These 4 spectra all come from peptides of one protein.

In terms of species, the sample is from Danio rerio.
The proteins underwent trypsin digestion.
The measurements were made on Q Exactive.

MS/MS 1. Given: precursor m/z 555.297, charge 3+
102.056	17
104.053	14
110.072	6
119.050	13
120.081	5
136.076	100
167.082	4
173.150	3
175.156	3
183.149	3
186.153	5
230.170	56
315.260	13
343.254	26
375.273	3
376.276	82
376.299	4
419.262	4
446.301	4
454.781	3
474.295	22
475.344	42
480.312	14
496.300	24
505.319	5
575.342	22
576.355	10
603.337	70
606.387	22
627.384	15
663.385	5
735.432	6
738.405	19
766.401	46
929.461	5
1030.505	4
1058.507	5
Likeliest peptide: [TMT6plex]-LMEYYEMVK[TMT6plex]
Estimated confidence: 0.99
Next best: none close
Assigned peaks: 376.28: y_1; 475.34: y_2; 606.39: y_3; 735.43: y_4; 343.25: b_1; 474.30: b_2; 603.34: b_3; 766.40: b_4; 929.46: b_5; 1058.51: b_6; 315.26: a_1; 446.30: a_2; 575.34: a_3; 738.41: a_4; 102.06: immonium E; 104.05: immonium M; 136.08: immonium Y; 230.17: intact tag

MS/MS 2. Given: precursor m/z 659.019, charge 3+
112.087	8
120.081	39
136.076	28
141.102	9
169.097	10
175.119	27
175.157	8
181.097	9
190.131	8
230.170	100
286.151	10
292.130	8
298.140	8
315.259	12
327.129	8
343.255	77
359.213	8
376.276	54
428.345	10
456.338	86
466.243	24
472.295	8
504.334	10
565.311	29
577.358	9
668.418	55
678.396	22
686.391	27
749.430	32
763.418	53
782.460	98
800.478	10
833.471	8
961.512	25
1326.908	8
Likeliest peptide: [TMT6plex]-LIPDNPAEM[Oxidation]ALVYQR
Estimated confidence: 0.99
Next best: none close
Assigned peaks: 175.12: y_1; 466.24: y_3; 565.31: y_4; 678.40: y_5; 749.43: y_6; 343.26: b_1; 456.34: b_2; 668.42: b_4; 782.46: b_5; 286.15: y_2-NH3; 961.51: y_8-CH4SO; 315.26: a_1; 428.35: a_2; 141.10: internal PA-CO; 169.10: internal PA; 292.13: internal YQ; 298.14: internal PAE; 327.13: internal PDN; 112.09: immonium R-NH3; 136.08: immonium Y; 230.17: intact tag

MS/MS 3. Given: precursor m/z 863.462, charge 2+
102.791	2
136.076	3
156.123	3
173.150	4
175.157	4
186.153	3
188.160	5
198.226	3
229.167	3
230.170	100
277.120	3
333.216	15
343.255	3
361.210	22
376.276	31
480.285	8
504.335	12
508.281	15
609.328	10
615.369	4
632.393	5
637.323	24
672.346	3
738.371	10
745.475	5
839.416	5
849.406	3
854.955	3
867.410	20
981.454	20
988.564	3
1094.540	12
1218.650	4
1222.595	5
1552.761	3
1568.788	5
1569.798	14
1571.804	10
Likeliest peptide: [TMT6plex]-MFETENLQQK[TMT6plex]
Estimated confidence: 0.99
Next best: none close
Assigned peaks: 376.28: y_1; 504.34: y_2; 632.39: y_3; 745.48: y_4; 988.56: y_6; 1218.65: y_8; 361.21: b_1; 508.28: b_2; 637.32: b_3; 738.37: b_4; 867.41: b_5; 981.45: b_6; 1094.54: b_7; 1222.60: b_8; 615.37: y_3-NH3; 849.41: b_5-H2O; 333.22: a_1; 480.29: a_2; 609.33: a_3; 839.42: a_5; 854.96: precursor-NH3^2; 277.12: internal FE; 230.17: intact tag

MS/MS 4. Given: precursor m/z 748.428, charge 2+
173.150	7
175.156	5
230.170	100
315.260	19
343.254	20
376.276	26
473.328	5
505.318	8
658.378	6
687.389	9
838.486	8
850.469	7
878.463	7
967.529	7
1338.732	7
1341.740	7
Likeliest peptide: [TMT6plex]-LWEGYLEK[TMT6plex]
Estimated confidence: 0.99
Next best: none close
Assigned peaks: 376.28: y_1; 505.32: y_2; 838.49: y_5; 967.53: y_6; 343.25: b_1; 658.38: b_3; 878.46: b_5; 315.26: a_1; 850.47: a_5; 230.17: intact tag

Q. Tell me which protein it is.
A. Glutathione S-transferase rho (gstr, Q1L907).

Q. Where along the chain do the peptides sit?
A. LIPDNPAEMALVYQR (88-102), MFETENLQQK (103-112), LWEGYLEK (146-153), LMEYYEMVK (192-200).

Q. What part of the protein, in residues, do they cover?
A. 19% of the sequence (42 out of 226 residues).